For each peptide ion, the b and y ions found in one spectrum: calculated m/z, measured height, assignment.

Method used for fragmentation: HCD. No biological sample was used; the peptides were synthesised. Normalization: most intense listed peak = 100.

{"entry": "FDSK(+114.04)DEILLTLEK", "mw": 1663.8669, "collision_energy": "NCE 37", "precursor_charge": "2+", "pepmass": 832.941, "ms2": [[147.113, 54, "y1"], [263.103, 49, "b2"], [276.155, 59, "y2"], [389.239, 54, "y3"], [490.287, 100, "y4"], [603.371, 56, "y5"], [716.455, 72, "y6"], [829.539, 20, "y7"], [958.582, 40, "y8"], [1062.510, 16, "b8"], [1073.609, 67, "y9"], [1315.747, 14, "y10"]]}

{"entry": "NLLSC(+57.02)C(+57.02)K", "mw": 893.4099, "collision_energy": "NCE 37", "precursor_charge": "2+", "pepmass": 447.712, "ms2": [[147.113, 34, "y1"], [228.134, 23, "b2"], [307.143, 97, "y2"], [341.218, 9, "b3"], [467.174, 50, "y3"], [554.206, 100, "y4"], [667.290, 54, "y5"]]}

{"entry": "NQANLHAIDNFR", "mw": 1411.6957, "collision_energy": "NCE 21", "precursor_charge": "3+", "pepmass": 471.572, "ms2": [[243.109, 17, "b2"], [314.146, 2, "b3"], [339.670, 2, "b6(2+)"], [375.188, 1, "b7(2+)"], [436.230, 6, "y3"], [436.722, 8, "y7(2+)"], [493.264, 10, "y8(2+)"], [550.286, 28, "y9(2+)"], [551.257, 9, "y4"], [585.804, 100, "y10(2+)"], [649.834, 7, "y11(2+)"], [664.341, 5, "y5"], [735.378, 7, "y6"], [872.437, 1, "y7"]]}

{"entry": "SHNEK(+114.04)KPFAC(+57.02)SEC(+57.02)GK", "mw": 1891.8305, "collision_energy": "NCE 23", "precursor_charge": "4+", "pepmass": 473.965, "ms2": [[204.134, 4, "y2"], [225.098, 11, "b2"], [247.107, 2, "y4(2+)"], [290.623, 5, "y5(2+)"], [339.141, 2, "b3"], [355.664, 2, "b5(2+)"], [364.165, 30, "y3"], [370.639, 17, "y6(2+)"], [385.196, 24, "b9(3+)"], [406.157, 2, "y7(2+)"], [419.712, 3, "b6(2+)"], [438.540, 40, "b10(3+)"], [467.551, 8, "b11(3+)"], [475.892, 3, "y11(3+)"], [493.208, 32, "y4"], [510.565, 5, "b12(3+)"], [528.218, 6, "y9(2+)"], [541.773, 14, "b8(2+)"], [556.920, 4, "y13(3+)"], [577.291, 57, "b9(2+)"], [580.240, 100, "y5"], [592.265, 5, "y10(2+)"], [657.306, 21, "b10(2+)"], [700.822, 11, "b11(2+)"], [710.322, 4, "b5"], [740.270, 24, "y6"], [765.344, 4, "b12(2+)"]]}

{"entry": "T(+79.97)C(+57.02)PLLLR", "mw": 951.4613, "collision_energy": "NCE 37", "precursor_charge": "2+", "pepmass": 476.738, "ms2": [[175.119, 21, "y1"], [288.203, 16, "y2"], [306.216, 14, "y5(2+)"], [386.231, 2, "y6(2+)"], [401.287, 35, "y3"], [514.371, 61, "y4"], [611.424, 100, "y5"], [771.455, 17, "y6"]]}